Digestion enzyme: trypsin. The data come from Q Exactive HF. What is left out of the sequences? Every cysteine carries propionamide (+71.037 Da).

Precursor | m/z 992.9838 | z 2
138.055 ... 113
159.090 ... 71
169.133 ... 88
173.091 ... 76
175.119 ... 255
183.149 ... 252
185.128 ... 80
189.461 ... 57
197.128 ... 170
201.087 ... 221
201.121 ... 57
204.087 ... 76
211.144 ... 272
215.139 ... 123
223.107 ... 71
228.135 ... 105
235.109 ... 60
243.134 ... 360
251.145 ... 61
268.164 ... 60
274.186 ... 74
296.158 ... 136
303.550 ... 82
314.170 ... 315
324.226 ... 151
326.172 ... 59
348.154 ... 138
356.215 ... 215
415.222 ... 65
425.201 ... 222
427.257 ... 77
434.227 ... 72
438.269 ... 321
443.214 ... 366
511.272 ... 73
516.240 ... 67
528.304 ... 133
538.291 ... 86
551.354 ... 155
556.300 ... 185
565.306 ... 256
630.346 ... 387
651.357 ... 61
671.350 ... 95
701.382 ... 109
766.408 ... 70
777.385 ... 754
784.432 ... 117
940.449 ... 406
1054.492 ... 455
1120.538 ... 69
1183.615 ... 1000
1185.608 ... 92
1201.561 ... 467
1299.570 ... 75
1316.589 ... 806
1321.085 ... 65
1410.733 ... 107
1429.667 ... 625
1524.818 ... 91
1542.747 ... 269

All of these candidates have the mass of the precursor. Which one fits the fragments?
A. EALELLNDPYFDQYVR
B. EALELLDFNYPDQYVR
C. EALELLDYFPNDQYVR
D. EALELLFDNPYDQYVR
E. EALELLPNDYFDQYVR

Choice B (EALELLDFNYPDQYVR). Matching the b and y ions to the spectrum gives 10 for A, 14 for B, 11 for C, 12 for D and 10 for E.

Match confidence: 99%
Peak labels: 1316.59: y10; 777.39: y6; 1429.67: y11; 1201.56: y9; 1054.49: y8; 940.45: y7; 443.21: b4; 243.13: int(LE); 314.17: b3; 1542.75: y12; 565.31: y4; 175.12: y1; 425.20: b4-H2O; 201.09: b2; 356.22: int(LEL); 556.30: b5; 296.16: b3-H2O; 528.30: a5; 215.14: int(LE-CO); 538.29: b5-H2O; 185.13: int(AL); 427.26: int(ALEL); 173.09: a2; 1299.57: y10-NH3; 274.19: y2